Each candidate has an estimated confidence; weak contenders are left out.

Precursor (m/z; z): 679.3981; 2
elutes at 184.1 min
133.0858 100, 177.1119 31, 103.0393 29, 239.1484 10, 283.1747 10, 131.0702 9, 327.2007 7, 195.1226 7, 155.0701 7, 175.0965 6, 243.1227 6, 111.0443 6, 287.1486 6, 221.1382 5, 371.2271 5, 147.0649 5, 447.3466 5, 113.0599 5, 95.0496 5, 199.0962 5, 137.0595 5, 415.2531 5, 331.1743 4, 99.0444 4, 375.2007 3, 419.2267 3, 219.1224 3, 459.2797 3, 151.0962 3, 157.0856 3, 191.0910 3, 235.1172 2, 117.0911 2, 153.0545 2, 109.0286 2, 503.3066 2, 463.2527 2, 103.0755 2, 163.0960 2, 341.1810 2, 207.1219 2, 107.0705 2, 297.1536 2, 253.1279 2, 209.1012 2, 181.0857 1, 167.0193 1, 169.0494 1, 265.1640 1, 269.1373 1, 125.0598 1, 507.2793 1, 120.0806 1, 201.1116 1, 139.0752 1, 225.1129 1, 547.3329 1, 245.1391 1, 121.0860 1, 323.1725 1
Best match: not identified
Observed mass: 1356.782 Da

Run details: The sample under study is from Arabidopsis thaliana. The digest was prepared with trypsin. Tandem mass spectra were obtained on Q Exactive by means of HCD fragmentation.